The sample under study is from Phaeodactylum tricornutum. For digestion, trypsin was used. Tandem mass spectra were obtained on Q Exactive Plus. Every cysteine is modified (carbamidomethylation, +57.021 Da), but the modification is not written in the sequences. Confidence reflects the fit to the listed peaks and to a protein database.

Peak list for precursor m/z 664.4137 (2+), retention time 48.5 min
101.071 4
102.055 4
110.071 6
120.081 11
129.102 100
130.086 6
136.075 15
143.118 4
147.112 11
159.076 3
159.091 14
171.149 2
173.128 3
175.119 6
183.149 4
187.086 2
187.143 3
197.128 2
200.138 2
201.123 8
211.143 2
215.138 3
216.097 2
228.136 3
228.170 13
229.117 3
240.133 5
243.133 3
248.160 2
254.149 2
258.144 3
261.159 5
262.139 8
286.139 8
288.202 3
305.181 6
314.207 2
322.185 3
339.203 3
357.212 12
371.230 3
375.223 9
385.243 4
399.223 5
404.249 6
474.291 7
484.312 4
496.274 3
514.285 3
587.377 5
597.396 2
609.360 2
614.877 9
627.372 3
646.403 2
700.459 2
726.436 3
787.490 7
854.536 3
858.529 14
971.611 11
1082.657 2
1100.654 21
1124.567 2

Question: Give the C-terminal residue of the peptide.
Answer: Lysine, symbol K.

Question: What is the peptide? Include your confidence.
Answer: VKEIASLLVLDK
Chance of being right: 99%
Close rivals: none close

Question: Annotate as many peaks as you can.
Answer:
* 147.112 = y1+
* 262.139 = y2+
* 375.223 = y3+
* 474.291 = y4+
* 587.377 = y5+
* 700.459 = y6+
* 787.490 = y7+
* 858.529 = y8+
* 971.611 = y9+
* 1100.654 = y10+
* 614.877 = y11++
* 228.170 = b2+
* 357.212 = b3+
* 371.230 = b7++
* 854.536 = b8+
* 129.102 = y1-H2O+
* 130.086 = y1-NH3+
* 385.243 = y7-H2O++
* 211.143 = b2-NH3+
* 339.203 = b3-H2O+
* 314.207 = int SLL
* 102.055 = immonium E

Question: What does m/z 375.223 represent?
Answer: It is y3+ at m/z 375.223: the last 3 residues (LDK), charge 1+.

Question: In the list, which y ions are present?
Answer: y1, y2, y3, y4, y5, y6, y7, y8, y9, y10 and y11.